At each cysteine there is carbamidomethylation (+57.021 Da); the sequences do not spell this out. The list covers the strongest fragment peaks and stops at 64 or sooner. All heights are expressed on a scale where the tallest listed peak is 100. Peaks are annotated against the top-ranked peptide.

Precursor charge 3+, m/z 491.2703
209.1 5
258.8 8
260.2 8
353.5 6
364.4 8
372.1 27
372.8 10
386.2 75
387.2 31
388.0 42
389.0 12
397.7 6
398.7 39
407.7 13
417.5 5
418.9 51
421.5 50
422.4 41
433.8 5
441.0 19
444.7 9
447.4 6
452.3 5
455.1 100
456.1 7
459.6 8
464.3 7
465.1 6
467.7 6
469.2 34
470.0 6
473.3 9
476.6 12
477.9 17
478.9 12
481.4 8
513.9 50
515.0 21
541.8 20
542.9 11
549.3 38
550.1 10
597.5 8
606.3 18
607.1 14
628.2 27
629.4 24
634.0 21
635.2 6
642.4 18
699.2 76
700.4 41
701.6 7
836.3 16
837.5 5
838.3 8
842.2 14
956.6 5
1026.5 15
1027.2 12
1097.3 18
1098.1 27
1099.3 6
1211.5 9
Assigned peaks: 388.0 is b4, 389.0 is b4 isotope
ID: SDANKLDVLNARR (fair)

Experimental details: Protease used: trypsin. Instrument: LTQ Orbitrap (fragmentation by CID). Fragment m/z values are accurate only to about 0.5.